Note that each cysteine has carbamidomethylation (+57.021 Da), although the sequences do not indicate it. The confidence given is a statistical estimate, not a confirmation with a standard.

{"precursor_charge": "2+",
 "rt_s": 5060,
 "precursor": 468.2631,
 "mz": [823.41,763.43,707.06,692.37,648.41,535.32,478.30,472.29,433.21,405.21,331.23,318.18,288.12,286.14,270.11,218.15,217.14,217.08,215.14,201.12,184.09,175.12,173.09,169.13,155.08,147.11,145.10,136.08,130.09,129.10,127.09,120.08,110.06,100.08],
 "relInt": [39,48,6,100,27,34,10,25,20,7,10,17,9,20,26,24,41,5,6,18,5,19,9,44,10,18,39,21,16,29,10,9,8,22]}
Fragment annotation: 147.11 y1; 218.15 y2; 331.23 y3; 478.30 y4; 535.32 y5; 648.41 y6; 763.43 y7; 173.09 b2; 288.12 b3; 129.10 y1-H2O; 130.09 y1-NH3; 201.12 y2-NH3; 155.08 b2-H2O; 270.11 b3-H2O; 145.10 a2; 217.08 TD internal; 286.14 DIG internal; 318.18 IGF internal; 433.21 DIGF internal; 120.08 imm F
Best hit: ATDIGFIAK
Reliability: high
Bonds covered: 7 of 8
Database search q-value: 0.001
Residues the ladder does not order: A1-T2

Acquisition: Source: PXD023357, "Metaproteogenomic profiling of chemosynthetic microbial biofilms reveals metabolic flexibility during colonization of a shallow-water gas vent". Sample details: organism: microbial mat metagenome (Epsilon- and Gammaproteobacteria); material: filamentous microbial biofilm; setting: shallow-water marine gas vent, about 3 m depth; extract: total protein, Laemmli buffer and urea, in-gel trypsin digest; method: label-free nanoLC-MS/MS, C18, Q Exactive HF, data-dependent acquisition. Peptides were produced with trypsin as the protease.